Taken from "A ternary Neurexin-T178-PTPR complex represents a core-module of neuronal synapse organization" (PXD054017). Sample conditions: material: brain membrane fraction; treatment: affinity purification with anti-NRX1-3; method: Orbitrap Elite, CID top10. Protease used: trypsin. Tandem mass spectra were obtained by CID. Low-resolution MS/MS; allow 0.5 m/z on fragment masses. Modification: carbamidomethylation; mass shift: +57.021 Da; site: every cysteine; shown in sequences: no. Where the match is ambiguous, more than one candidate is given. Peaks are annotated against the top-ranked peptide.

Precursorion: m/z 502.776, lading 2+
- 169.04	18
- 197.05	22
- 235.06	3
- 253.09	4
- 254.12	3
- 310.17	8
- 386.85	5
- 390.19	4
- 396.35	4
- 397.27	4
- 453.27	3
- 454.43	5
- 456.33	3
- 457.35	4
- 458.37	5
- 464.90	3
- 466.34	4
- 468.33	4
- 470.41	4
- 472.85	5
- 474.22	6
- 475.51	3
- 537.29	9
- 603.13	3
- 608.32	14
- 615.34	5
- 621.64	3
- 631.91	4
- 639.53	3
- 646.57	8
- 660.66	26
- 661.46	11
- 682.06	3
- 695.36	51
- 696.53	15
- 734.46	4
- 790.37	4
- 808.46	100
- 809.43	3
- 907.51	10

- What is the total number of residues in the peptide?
  Residue count: 10.

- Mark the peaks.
  390.19 (y4), 537.29 (y5), 608.32 (y6), 695.36 (y7), 808.46 (y8), 907.51 (y9), 454.43 (y9(2+)), 197.05 (b2), 310.17 (b3), 397.27 (b4), 468.33 (b5), 615.34 (b6), 790.37 (y8-18), 169.04 (a2), 696.53 (y7+i), 809.43 (y8+i)

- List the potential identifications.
  PVISAFAGDK, 99%

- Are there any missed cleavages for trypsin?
  Zero missed sites.

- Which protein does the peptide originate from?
  Cerebellin-4 (Cbln4, Q8BME9, Mus musculus), residues 142 to 151 (not unique: other genes encoding it, 1).

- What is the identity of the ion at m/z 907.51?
  That peak, m/z 907.51, is y9: the last 9 residues (VISAFAGDK), charge 1+.

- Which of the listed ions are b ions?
  b2, b3, b4, b5 and b6.